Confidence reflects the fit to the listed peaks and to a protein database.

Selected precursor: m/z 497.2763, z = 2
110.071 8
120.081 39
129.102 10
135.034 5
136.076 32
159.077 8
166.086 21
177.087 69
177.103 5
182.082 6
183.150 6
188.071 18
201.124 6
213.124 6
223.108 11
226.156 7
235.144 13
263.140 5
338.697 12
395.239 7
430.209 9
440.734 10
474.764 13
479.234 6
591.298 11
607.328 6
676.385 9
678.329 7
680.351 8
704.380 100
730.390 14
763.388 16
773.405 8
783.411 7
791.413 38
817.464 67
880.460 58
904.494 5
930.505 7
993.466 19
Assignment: IPKSFMISA
Confidence: 0.99
Lower-ranked matches: -
Mods: none
Elemental formula: C46H76N10O12S
Calculated monoisotopic mass: 992.5365 Da
Precursor error: +1.6 ppm
Matched intensity: 57%
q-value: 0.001
Source protein: Aspartyl aminopeptidase (DNPEP, Q9ULA0)
Precursor neutral mass: 992.538 Da
Residues whose order the peaks leave open: K3-M6
Fragment matches:
110.071 8 none
120.081 39 F immonium
129.102 10 none
135.034 5 none
136.076 32 none
159.077 8 y2-H2O
166.086 21 none
177.087 69 y2
177.103 5 none
182.082 6 none
183.150 6 a2
188.071 18 none
201.124 6 internal IS
213.124 6 none
223.108 11 none
226.156 7 internal PK
235.144 13 none
263.140 5 none
338.697 12 none
395.239 7 none
430.209 9 none
440.734 10 y8^2+
474.764 13 none
479.234 6 internal SFMI
591.298 11 internal PKSFM
607.328 6 none
676.385 9 a6
678.329 7 none
680.351 8 none
704.380 100 b6
730.390 14 none
763.388 16 none
773.405 8 none
783.411 7 y7
791.413 38 none
817.464 67 b7
880.460 58 y8
904.494 5 b8
930.505 7 none
993.466 19 none

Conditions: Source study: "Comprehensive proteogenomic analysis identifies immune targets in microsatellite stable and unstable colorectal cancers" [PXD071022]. Organism(s): Homo sapiens. Sample details: material: primary tumor tissue (colon); clinical group: colorectal adenocarcinoma; extract: HLA class I peptides (W6/32 immunoprecipitation). Digestion: none; peptides measured without protease treatment. Spectrometer: Orbitrap Ascend.